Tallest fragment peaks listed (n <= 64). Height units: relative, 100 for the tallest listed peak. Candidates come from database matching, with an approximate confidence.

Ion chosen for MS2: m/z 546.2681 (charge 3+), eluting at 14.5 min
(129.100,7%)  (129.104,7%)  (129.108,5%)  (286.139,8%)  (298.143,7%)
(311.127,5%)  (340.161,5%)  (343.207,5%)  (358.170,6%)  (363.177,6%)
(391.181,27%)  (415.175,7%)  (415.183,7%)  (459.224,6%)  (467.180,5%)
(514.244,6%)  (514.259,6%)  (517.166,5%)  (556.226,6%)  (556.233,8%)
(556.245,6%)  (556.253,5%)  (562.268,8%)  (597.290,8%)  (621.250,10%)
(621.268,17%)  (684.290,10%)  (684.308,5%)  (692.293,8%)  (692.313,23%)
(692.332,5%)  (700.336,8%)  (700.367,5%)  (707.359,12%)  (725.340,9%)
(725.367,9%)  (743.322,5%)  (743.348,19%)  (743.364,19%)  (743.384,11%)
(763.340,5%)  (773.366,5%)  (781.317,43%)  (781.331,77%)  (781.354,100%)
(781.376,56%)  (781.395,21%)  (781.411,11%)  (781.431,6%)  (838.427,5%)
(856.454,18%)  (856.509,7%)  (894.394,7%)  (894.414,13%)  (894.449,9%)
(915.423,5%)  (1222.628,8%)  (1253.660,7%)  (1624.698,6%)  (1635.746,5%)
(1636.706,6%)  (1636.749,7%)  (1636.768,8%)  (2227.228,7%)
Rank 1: GVEEVTQIPQEEHAA - very strong
Modifications: none; Precursor error: +5.2 ppm; Intensity explained: 46%; Bond coverage: 8 of 14; Protein match: Disintegrin and metalloproteinase domain-containing protein 10 (ADAM10, O14672)
Peak identities:
298.14,y3
556.23,y5
684.29,y6
781.35,y7
391.18,y7++
894.45,y8
562.27,y10++
1222.63,y11
286.14,b3
415.18,b4
514.24,b5
743.36,b7
856.45,b8
763.34,y7-H2O
781.38,y14-H2O++
597.29,b6-H2O
725.34,b7-H2O
838.43,b8-H2O
129.10,a2
1636.77,parent
621.27,internal PQEEH
692.29,internal PQEEHA

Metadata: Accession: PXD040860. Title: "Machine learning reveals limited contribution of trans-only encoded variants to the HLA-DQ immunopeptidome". Sample from Homo sapiens. The sample: run type: fraction series; strain: IHW09093; material: HLA-homozygous B lymphoblastoid cells; medium: RPMI with 15% fetal bovine serum and sodium pyruvate; extract: HLA-DQ-bound peptides (SPVL3 antibody affinity eluate); fraction: RP-HPLC fraction 18. Take into account that no protease digestion was applied to these peptides. Tandem mass spectra were obtained on TripleTOF 5600.